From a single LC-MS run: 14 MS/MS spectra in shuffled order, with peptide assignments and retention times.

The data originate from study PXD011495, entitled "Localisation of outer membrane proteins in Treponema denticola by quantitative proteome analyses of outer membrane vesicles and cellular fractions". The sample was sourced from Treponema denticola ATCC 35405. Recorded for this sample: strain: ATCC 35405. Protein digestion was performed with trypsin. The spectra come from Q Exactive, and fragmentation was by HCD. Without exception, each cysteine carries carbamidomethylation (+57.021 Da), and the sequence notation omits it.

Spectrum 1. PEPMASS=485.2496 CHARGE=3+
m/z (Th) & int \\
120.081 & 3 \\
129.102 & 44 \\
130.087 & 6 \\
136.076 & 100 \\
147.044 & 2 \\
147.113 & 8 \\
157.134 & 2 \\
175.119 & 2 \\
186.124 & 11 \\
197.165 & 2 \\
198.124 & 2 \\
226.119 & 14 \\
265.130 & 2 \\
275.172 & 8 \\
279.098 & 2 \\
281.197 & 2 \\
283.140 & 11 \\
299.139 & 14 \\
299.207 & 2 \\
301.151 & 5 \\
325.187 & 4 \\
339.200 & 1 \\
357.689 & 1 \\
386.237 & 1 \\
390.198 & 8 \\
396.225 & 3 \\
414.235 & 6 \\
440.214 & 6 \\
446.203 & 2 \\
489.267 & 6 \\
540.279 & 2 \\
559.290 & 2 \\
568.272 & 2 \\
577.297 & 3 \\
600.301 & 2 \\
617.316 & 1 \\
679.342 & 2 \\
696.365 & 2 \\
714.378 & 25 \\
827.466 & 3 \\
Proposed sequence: YYDGKIPQVDGAK (high, 99%)
Fragment matches: 136.076 is Imm-Y; 129.102 is y1-H2O; 714.378 is y7; 226.119 is int. PQ; 299.139 is a2; 186.124 is int. GK; 147.113 is y1; 275.172 is y3; 390.198 is y4; 489.267 is y5; 414.235 is y8++; 130.087 is y1-NH3; 440.214 is int. PQVD; 301.151 is int. DGK; 325.187 is int. PQV; 827.466 is y8; 198.124 is int. PQ-CO; 600.301 is y6-NH3; 568.272 is int. PQVDGA; 279.098 is int. YD; 696.365 is y7-H2O; 299.207 is int. GKI; 339.200 is int. IPQ; 357.689 is y7++
Recorded at 41.6 min

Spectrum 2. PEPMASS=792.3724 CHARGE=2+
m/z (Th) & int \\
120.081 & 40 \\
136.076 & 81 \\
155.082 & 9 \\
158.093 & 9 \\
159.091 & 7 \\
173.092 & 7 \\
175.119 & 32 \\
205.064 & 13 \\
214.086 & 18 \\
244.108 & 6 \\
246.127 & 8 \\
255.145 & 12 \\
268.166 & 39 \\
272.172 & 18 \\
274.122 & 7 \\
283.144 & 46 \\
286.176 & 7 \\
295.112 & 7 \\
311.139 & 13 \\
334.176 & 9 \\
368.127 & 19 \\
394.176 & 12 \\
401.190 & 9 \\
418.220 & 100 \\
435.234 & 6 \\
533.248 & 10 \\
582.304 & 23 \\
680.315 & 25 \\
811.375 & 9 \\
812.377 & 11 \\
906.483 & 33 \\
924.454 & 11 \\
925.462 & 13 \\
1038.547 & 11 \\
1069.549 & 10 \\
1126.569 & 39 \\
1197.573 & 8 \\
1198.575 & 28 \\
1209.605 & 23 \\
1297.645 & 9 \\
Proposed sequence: YFM(+15.99)GYLLFDGWR (high, 99%)
Fragment matches: 418.220 is y3; 136.076 is Imm-Y; 283.144 is a2; 120.081 is Imm-F; 1126.569 is y9; 906.483 is y7; 175.119 is y1; 680.315 is y5; 1209.605 is y10-CH4SO; 368.127 is int. M(+15.99)GY; 205.064 is int. M(+15.99)G; 311.139 is b2; 394.176 is b3-CH4SO; 533.248 is y4; 1069.549 is y8; 401.190 is y3-NH3; 158.093 is y1-NH3; 334.176 is int. GYL; 295.112 is int. FM(+15.99); 159.091 is Imm-W; 244.108 is int. GW
Recorded at 79.3 min

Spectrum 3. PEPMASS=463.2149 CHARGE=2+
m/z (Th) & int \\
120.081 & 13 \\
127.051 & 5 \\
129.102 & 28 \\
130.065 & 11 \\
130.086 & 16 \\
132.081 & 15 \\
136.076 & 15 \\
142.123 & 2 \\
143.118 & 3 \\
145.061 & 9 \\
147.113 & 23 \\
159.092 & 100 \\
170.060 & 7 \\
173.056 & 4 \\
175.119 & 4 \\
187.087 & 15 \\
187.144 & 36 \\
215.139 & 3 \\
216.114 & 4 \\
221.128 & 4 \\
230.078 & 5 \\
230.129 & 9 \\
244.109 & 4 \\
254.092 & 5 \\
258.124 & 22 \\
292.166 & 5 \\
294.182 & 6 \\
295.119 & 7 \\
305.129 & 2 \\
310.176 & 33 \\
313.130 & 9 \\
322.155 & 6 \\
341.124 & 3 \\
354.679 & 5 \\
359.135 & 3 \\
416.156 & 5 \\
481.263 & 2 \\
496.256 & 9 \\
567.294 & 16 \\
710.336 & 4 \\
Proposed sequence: DGWAWYK (high, 99%)
Fragment matches: 159.092 is Imm-W; 310.176 is y2; 129.102 is y1-H2O; 147.113 is y1; 258.124 is int. WA; 130.086 is y1-NH3; 567.294 is y4; 136.076 is Imm-Y; 496.256 is y3; 145.061 is a2; 230.129 is int. WA-CO; 292.166 is y2-H2O; 216.114 is int. GW-CO; 244.109 is int. GW; 173.056 is b2; 341.124 is b3-H2O; 359.135 is b3
Recorded at 64.2 min

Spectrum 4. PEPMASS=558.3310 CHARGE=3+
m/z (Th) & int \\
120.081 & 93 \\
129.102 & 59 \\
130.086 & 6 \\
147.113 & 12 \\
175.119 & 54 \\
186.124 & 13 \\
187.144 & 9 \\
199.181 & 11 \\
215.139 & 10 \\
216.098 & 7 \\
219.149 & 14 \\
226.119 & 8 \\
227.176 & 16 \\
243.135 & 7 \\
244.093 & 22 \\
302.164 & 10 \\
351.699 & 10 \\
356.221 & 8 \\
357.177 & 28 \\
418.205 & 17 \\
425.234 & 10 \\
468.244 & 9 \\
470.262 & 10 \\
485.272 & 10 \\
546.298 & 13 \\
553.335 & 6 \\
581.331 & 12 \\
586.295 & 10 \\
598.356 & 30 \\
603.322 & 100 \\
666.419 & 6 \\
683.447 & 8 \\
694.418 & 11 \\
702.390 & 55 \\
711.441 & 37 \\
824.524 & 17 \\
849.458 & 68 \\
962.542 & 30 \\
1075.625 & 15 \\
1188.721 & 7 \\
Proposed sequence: KNELLLIFVGKQDR (high, 99%)
Fragment matches: 603.322 is y5; 120.081 is Imm-F; 849.458 is y7; 702.390 is y6; 175.119 is y1; 711.441 is b6; 598.356 is b5; 962.542 is y8; 357.177 is int. NEL; 244.093 is int. NE; 824.524 is b7; 418.205 is y3; 227.176 is int. LL; 1075.625 is y9; 546.298 is y4; 186.124 is int. GK; 581.331 is b5-NH3; 199.181 is int. LL-CO; 694.418 is b6-NH3; 485.272 is b4; 470.262 is int. NELL; 302.164 is y5++; 215.139 is int. EL-CO; 425.234 is y7++; 351.699 is y6++; 586.295 is y5-NH3; 468.244 is b4-NH3; 226.119 is b2-NH3; 683.447 is a6; 356.221 is b6++; 216.098 is int. NE-CO; 1188.721 is y10; 243.135 is int. EL
Recorded at 70.4 min

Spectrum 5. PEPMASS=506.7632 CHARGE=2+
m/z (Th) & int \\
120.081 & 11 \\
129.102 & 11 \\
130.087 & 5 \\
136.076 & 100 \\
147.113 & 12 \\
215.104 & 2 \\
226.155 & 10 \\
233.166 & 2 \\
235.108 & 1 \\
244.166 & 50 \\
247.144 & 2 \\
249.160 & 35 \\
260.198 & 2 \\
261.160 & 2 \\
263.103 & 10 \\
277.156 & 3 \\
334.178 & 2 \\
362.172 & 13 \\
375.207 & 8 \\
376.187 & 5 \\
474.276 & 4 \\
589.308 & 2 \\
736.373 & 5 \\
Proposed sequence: YLFDVMPK (high, 99%)
Fragment matches: 136.076 is Imm-Y; 244.166 is y2; 249.160 is a2; 362.172 is int. FDV; 147.113 is y1; 120.081 is Imm-F; 129.102 is y1-H2O; 263.103 is int. FD; 226.155 is y2-H2O; 375.207 is y3; 376.187 is int. LFD; 130.087 is y1-NH3; 736.373 is y6; 474.276 is y4; 277.156 is b2; 215.104 is int. DV; 589.308 is y5; 233.166 is int. LF-CO; 261.160 is int. LF; 235.108 is int. FD-CO
Recorded at 73.7 min

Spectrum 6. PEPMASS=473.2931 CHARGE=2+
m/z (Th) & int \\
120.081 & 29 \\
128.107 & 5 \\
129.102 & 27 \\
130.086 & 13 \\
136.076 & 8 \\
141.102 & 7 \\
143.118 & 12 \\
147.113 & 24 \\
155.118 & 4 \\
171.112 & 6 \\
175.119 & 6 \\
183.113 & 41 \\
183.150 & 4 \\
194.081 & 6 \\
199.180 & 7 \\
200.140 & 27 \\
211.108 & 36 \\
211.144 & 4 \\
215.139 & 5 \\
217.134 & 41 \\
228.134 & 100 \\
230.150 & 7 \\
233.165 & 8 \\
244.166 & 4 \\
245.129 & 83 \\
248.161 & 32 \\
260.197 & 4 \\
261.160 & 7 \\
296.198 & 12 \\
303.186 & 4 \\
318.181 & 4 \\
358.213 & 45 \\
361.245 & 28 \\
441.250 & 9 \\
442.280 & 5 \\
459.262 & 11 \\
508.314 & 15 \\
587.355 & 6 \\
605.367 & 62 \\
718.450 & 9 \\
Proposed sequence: LNIPFLTK (high, 99%)
Fragment matches: 228.134 is b2; 245.129 is int. PF; 605.367 is y5; 358.213 is int. IPF; 217.134 is int. PF-CO; 211.108 is b2-NH3; 248.161 is y2; 120.081 is Imm-F; 361.245 is y3; 200.140 is a2; 129.102 is y1-H2O; 147.113 is y1; 508.314 is y4; 130.086 is y1-NH3; 459.262 is int. PFLT; 718.450 is y6; 233.165 is int. FL-CO; 261.160 is int. FL; 230.150 is y2-H2O; 587.355 is y5-H2O; 215.139 is int. LT; 211.144 is int. IP; 183.150 is int. IP-CO; 303.186 is y5++
Recorded at 76.8 min

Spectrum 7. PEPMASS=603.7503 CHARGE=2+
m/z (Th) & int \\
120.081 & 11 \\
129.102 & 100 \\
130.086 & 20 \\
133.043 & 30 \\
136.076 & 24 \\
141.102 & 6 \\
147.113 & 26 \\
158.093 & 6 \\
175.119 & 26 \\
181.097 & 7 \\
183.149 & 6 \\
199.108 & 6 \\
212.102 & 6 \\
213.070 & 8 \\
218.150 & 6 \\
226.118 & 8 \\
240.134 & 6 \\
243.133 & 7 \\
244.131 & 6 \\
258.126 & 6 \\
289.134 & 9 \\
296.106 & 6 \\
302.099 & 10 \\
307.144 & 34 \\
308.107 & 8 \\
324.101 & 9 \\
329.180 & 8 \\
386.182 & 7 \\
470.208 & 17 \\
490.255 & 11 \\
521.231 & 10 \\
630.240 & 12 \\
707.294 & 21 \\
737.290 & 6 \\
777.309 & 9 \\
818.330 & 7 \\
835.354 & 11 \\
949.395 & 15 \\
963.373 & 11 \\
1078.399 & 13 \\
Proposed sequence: KDGEFCYCK (high, 99%)
Fragment matches: 129.102 is y1-H2O; 307.144 is y2; 133.043 is Imm-C(cam); 147.113 is y1; 136.076 is Imm-Y; 130.086 is y1-NH3; 470.208 is y3; 1078.399 is y8; 630.240 is y4; 120.081 is Imm-F; 963.373 is y7; 302.099 is int. DGE; 777.309 is y5; 289.134 is b5++; 226.118 is b2-H2O; 244.131 is b2; 737.290 is b6
Recorded at 27.4 min

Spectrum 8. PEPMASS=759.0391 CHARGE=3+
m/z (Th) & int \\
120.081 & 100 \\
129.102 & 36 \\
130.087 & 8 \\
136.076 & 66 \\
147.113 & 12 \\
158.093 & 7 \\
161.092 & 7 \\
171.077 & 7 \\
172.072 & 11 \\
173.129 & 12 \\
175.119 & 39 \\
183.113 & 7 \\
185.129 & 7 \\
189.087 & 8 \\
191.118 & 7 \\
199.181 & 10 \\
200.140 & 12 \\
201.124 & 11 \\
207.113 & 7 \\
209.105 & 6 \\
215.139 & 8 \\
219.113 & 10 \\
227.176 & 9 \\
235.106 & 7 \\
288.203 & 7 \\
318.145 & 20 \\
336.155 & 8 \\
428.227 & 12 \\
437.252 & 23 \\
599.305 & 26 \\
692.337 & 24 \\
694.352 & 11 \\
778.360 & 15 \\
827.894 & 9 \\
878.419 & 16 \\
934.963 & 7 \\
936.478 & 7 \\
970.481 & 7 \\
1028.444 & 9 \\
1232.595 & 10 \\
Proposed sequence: TSFALTVGDADNIDRFDVYR (high, 99%)
Fragment matches: 120.081 is Imm-F; 136.076 is Imm-Y; 175.119 is y1; 599.305 is y9++; 692.337 is y11++; 437.252 is y3; 318.145 is b3-H2O; 878.419 is y15++; 778.360 is y13++; 173.129 is int. TV-CO; 428.227 is y6++; 201.124 is int. TV; 219.113 is int. FA; 827.894 is y14++; 336.155 is b3; 189.087 is b2; 215.139 is int. LT; 235.106 is int. SF; 934.963 is y16++; 970.481 is y7; 161.092 is a2; 191.118 is int. FA-CO; 185.129 is int. AL; 207.113 is int. SF-CO; 158.093 is y1-NH3; 171.077 is b2-H2O; 183.113 is int. TV-H2O
Recorded at 75.9 min

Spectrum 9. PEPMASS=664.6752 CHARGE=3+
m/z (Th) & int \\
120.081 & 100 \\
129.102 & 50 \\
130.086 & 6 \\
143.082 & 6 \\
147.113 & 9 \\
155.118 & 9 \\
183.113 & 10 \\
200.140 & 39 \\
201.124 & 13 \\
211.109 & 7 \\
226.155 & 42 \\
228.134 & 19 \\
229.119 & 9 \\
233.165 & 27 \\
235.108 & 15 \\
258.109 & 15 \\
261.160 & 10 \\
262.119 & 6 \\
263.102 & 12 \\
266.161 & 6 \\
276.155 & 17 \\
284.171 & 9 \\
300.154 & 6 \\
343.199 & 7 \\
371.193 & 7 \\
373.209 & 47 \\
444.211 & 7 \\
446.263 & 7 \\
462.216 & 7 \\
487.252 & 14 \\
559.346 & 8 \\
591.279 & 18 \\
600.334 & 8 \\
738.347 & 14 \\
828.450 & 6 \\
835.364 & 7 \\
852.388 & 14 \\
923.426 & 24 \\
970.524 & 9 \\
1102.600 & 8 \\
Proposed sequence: KAEDFFNAVAADILNPKE (high, 99%)
Fragment matches: 120.081 is Imm-F; 373.209 is y3; 226.155 is int. PK; 200.140 is b2; 923.426 is b8; 228.134 is int. LN; 591.279 is b5; 276.155 is y2; 235.108 is int. DF-CO; 258.109 is int. AAD; 738.347 is b6; 852.388 is b7; 487.252 is y4; 201.124 is int. DI-CO; 263.102 is int. DF; 183.113 is b2-NH3; 970.524 is y9; 229.119 is int. DI; 600.334 is y5; 462.216 is b8++; 371.193 is int. AADI; 444.211 is b4; 835.364 is b7-NH3; 262.119 is int. FN; 300.154 is int. ADI; 143.082 is int. AA; 828.450 is y7
Recorded at 78.9 min

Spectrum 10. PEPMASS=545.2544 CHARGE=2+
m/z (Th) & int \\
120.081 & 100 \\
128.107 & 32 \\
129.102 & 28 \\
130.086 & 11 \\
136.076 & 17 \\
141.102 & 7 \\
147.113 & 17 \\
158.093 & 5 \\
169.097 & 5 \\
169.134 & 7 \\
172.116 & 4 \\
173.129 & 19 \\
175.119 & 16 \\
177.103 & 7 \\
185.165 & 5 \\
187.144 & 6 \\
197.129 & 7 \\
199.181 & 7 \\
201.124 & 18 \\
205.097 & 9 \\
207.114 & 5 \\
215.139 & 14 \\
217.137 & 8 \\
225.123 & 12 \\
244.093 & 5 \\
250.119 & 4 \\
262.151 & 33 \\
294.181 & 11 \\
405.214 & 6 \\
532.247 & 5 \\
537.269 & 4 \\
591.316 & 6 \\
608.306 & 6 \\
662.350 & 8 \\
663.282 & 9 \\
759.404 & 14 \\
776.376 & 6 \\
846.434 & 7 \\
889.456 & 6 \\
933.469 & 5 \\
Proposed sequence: FGNYANEFK (high, 99%)
Fragment matches: 120.081 is Imm-F; 129.102 is y1-H2O; 147.113 is y1; 136.076 is Imm-Y; 294.181 is y2; 130.086 is y1-NH3; 205.097 is b2; 177.103 is a2; 608.306 is y5; 405.214 is y3-H2O; 537.269 is y4
Recorded at 47.9 min

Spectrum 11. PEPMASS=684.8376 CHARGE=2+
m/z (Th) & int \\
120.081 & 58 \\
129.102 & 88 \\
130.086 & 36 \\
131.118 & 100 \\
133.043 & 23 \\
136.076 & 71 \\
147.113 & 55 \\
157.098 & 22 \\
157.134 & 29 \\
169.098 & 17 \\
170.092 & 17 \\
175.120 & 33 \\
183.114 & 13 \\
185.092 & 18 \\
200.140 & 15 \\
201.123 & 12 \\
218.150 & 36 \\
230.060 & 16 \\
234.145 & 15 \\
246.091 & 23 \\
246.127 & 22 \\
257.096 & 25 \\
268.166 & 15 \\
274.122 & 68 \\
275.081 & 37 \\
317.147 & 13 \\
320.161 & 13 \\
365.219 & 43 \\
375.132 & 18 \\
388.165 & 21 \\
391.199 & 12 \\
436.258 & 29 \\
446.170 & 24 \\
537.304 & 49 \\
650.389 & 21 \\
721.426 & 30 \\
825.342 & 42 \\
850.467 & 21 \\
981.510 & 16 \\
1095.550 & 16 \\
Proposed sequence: LCNMEAITAFAK (high, 99%)
Fragment matches: 129.102 is y1-H2O; 274.122 is b2; 120.081 is Imm-F; 147.113 is y1; 537.304 is y5; 365.219 is y3; 275.081 is int. CN; 130.086 is y1-NH3; 218.150 is y2; 721.426 is y7; 436.258 is y4; 446.170 is int. NMEA; 133.043 is Imm-C(cam); 246.091 is int. NM; 246.127 is a2; 650.389 is y6; 388.165 is b3; 850.467 is y8; 375.132 is int. NME; 981.510 is y9; 1095.550 is y10; 200.140 is y2-H2O; 320.161 is int. TAF; 391.199 is int. TAFA; 201.123 is y2-NH3
Recorded at 68.8 min

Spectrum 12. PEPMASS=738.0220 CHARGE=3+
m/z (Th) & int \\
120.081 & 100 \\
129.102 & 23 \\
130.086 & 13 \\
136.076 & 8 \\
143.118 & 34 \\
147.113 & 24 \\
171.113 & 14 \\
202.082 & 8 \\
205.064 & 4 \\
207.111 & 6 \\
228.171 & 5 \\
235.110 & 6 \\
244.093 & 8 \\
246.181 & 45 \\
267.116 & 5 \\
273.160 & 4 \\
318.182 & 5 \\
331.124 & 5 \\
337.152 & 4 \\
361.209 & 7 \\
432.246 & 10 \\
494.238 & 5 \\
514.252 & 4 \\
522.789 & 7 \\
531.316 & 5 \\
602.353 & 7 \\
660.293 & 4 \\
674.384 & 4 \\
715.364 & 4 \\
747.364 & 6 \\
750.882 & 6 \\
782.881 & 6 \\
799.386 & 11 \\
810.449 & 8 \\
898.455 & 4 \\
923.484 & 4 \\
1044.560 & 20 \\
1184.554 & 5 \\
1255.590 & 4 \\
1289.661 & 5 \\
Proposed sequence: GLFSNEAGM(+15.99)GSTPHAHAVADVK (high, 99%)
Fragment matches: 120.081 is Imm-F; 246.181 is y2; 143.118 is a2; 147.113 is y1; 129.102 is y1-H2O; 1044.560 is y10; 171.113 is b2; 130.086 is y1-NH3; 432.246 is y4; 202.082 is int. SN; 244.093 is int. NE; 810.449 is y8; 602.353 is y6; 361.209 is y3; 522.789 is y10++; 235.110 is int. FS; 750.882 is y16-CH4SO++; 207.111 is int. FS-CO; 747.364 is y15++; 782.881 is y16++; 1289.661 is y13; 531.316 is y5; 318.182 is b3; 228.171 is y2-H2O; 331.124 is int. SNE; 715.364 is y15-CH4SO++; 514.252 is int. PHAHA; 205.064 is int. GM(+15.99)
Recorded at 44.5 min

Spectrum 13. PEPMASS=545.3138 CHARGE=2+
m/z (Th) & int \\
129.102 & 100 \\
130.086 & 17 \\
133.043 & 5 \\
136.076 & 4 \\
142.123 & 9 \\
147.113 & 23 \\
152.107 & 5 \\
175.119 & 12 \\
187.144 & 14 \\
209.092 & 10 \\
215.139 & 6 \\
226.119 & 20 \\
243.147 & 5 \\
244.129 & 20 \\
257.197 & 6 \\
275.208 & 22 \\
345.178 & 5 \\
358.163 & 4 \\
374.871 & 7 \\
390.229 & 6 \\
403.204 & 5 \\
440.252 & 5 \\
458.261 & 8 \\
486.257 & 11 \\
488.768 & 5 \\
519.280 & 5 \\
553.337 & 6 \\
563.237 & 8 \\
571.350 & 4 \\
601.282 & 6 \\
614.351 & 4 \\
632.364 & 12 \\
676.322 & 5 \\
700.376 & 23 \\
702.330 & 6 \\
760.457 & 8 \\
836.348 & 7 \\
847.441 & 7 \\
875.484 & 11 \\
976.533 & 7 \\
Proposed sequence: LTDKLEDKK (high, 99%)
Fragment matches: 129.102 is y1-H2O; 147.113 is y1; 275.208 is y2; 244.129 is int. DK; 130.086 is y1-NH3; 187.144 is a2; 632.364 is y5; 875.484 is y7; 486.257 is int. DKLE; 458.261 is b4; 760.457 is y6; 976.533 is y8; 553.337 is b5-H2O; 215.139 is b2; 257.197 is y2-H2O; 519.280 is y4; 488.768 is y8++; 440.252 is b4-H2O; 345.178 is int. TDK; 571.350 is b5; 614.351 is y5-H2O; 358.163 is int. LED
Recorded at 22.2 min

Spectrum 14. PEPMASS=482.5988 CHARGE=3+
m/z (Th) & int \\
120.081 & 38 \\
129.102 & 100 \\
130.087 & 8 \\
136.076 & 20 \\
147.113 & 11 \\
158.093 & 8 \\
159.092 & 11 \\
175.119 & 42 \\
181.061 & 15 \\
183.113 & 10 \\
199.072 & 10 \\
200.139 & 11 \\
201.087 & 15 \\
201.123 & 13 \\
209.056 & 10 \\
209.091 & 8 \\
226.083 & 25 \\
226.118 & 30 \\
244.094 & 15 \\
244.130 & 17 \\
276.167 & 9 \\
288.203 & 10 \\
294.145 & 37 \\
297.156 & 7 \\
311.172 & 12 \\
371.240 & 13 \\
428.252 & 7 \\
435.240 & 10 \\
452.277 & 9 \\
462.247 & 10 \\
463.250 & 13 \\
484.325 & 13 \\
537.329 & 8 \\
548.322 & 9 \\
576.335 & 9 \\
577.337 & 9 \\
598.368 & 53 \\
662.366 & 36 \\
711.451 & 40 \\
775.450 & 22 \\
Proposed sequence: ENIADKINLM(+15.99)IR (high, 99%)
Fragment matches: 598.368 is y5-CH4SO; 175.119 is y1; 711.451 is y6-CH4SO; 662.366 is y5; 226.083 is b2-H2O; 775.450 is y6; 244.094 is b2; 484.325 is y4-CH4SO; 371.240 is y3-CH4SO; 288.203 is y2; 435.240 is y3; 548.322 is y4; 452.277 is y7++; 158.093 is y1-NH3; 428.252 is int. IADK
Recorded at 60.4 min